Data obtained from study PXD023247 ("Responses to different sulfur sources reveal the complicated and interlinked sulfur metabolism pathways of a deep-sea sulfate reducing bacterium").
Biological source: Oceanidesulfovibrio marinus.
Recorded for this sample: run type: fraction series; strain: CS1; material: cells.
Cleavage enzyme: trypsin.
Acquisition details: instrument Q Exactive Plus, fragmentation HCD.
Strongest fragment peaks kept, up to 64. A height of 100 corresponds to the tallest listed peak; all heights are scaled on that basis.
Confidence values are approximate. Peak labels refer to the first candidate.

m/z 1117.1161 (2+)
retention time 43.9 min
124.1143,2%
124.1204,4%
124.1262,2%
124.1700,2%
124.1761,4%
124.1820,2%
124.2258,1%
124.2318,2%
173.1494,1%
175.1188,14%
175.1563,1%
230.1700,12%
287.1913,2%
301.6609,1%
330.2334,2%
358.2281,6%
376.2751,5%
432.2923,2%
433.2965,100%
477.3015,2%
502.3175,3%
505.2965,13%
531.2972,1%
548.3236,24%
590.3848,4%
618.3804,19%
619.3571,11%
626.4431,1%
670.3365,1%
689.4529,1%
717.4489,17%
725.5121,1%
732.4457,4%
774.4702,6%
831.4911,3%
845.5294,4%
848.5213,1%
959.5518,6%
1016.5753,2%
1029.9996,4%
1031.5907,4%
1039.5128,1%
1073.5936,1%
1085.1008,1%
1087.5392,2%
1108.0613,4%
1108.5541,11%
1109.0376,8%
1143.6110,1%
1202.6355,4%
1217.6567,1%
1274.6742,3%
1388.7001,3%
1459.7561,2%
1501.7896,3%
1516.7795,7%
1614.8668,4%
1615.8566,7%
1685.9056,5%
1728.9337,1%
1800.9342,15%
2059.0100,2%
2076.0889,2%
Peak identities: 376.2751 = y1 +K[TMT6plex], 433.2965 = y2 +G, 548.3236 = y3 +N[Deamidated], 619.3571 = y4 +A, 732.4457 = y5 +L, 845.5294 = y6 +L, 1031.5907 = y8 +GE, 1217.6567 = y10 +GE, 1274.6742 = y11 +G, 1459.7561 = y13 +GQ, 1516.7795 = y14 +G, 1615.8566 = y15 +V, 1728.9337 = y16 +I, 287.1913 = b1 +[TMT6plex]-G, 358.2281 = b2 +A, 505.2965 = b3 +F, 618.3804 = b4 +I, 717.4489 = b5 +V, 774.4702 = b6 +G, 831.4911 = b7 +G, 959.5518 = b8 +Q, 1016.5753 = b9 +G, 1073.5936 = b10 +G, 1202.6355 = b11 +E, 1388.7001 = b13 +GE, 1501.7896 = b14 +L, 1614.8668 = b15 +L, 1685.9056 = b16 +A, 1800.9342 = b17 +N[Deamidated], 531.2972 = y3-NH3, 1143.6110 = y9-NH3, 330.2334 = a2, 477.3015 = a3, 590.3848 = a4, 689.4529 = a5, 230.1700 = intact tag
Leading candidate: [TMT6plex]-GAFIVGGQGGEGELLAN[Deamidated]GK[TMT6plex] - confident
Modified residues: a TMT 6/10/11-plex tag on the N-terminus, deamidation on N17 and a TMT 6/10/11-plex tag on K19
Chemical formula: C93[13C]8H163N23[15N]2O31
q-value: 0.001